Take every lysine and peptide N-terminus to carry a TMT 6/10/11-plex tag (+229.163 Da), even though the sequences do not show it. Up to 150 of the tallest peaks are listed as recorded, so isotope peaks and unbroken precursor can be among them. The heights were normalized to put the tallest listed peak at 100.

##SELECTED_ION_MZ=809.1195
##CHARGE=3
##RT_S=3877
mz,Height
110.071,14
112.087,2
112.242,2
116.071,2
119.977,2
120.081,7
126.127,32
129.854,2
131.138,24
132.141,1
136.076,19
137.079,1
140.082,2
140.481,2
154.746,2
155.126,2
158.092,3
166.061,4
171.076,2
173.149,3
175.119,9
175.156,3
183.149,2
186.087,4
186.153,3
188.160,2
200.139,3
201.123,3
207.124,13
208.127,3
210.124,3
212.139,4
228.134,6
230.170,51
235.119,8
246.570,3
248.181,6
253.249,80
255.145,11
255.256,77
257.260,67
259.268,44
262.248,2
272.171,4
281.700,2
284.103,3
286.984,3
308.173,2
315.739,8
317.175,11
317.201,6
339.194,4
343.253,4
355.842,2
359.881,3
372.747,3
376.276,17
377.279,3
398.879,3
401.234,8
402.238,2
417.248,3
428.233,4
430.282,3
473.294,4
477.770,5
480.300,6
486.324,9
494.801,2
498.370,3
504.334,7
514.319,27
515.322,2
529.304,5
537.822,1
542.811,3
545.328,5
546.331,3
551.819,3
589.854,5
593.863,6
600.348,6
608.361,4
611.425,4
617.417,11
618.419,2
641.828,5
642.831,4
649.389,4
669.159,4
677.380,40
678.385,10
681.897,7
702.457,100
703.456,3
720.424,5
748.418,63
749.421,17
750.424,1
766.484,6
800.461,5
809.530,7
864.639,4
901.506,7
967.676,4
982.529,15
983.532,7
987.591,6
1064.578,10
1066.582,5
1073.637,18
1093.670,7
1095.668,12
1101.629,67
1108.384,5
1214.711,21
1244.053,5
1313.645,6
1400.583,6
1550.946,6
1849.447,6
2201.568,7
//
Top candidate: KDPSTNLFYTSLGIGTPR
Confidence: very high, 99%
PTMs: only the fixed ones
Precursor mass error: -2.1 ppm
Share of listed intensity explained: 33%
Cleavages seen: 10 of 17
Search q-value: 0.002
Source protein: Peptidase A1 domain-containing protein (KIW84_014942, A0A9D5BPB2)
Position in protein: 39-56
Organism: Pisum sativum
Residues whose order the peaks leave open: K1-D2, P3-T5, S11-L12, G13-T16
Explained peaks:
  175.12 y1
  272.17 y2
  600.35 y6
  800.46 y8
  901.51 y9
  1064.58 y10
  702.46 b2
  987.59 b5
  1101.63 b6
  1214.71 b7
  158.09 y1-17
  255.15 y2-17
  542.81 b6-17(2+)
  1073.64 a6
  228.13 int(GIG)
  112.09 imm(R-17)
  120.08 imm(F)
  136.08 imm(Y)
  230.17 cleaved tag
  126.13 tag reporter
  131.14 tag reporter
  132.14 tag reporter+i
  137.08 imm(Y)+i
  703.46 b2+i

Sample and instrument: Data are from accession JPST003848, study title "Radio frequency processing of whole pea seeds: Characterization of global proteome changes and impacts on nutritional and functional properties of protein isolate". Taxonomy: Lathyrus oleraceus subsp. oleraceus. Experimental condition: material: seed protein isolate. Proteolytic enzyme: trypsin. Mass spectrometer: Q Exactive.